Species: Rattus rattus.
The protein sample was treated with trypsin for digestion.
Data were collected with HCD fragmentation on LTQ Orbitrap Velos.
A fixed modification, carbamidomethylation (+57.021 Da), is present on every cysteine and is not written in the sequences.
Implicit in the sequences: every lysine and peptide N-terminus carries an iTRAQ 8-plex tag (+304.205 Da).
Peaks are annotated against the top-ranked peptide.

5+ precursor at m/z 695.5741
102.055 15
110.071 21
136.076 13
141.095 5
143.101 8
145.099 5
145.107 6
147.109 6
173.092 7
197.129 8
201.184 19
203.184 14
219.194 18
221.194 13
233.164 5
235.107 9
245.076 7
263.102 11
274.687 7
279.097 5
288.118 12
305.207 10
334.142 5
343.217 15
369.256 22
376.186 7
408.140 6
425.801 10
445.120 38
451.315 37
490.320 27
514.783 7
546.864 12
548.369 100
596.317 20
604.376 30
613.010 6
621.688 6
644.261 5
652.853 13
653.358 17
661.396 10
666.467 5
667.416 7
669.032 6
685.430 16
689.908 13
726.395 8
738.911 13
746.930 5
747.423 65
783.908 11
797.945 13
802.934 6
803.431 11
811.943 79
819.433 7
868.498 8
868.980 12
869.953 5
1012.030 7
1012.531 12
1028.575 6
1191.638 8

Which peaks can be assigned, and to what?
451.315	y(1)
548.369	y(2)
274.687	y(2)++
685.430	y(3)
343.217	y(3)++
1028.575	y(6)
514.783	y(6)++
1191.638	y(7)
596.317	y(7)++
652.853	y(8)++
726.395	y(9)++
783.908	y(10)++
819.433	y(11)++
869.953	y(12)++
369.256	b(1)++
425.801	b(2)++
490.320	b(3)++
546.864	b(4)++
604.376	b(5)++
661.396	b(6)++
689.908	b(7)++
747.423	b(8)++
811.943	b(9)++
868.498	b(10)++
1012.030	b(13)++
667.416	y(3)-H2O
738.911	b(8)-NH3++
802.934	b(9)-H2O++
803.431	b(9)-NH3++
145.099	internal TA-CO
173.092	internal TA
235.107	internal DF-CO
245.076	internal DE
263.102	internal DF
279.097	internal YD
288.118	internal TAD
334.142	internal ADF
376.186	internal DFL
408.140	internal YDE
102.055	imm. E
110.071	imm. H
136.076	imm. Y
305.207	whole tag
653.358	y(8)++ 13C
1012.531	b(13)++ 13C

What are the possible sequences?
KIEIDNGDELTADFLYDEVHPK
Confidence in the match: 0.99

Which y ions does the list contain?
y1, y2, y3, y6, y7, y8, y9, y10, y11 and y12.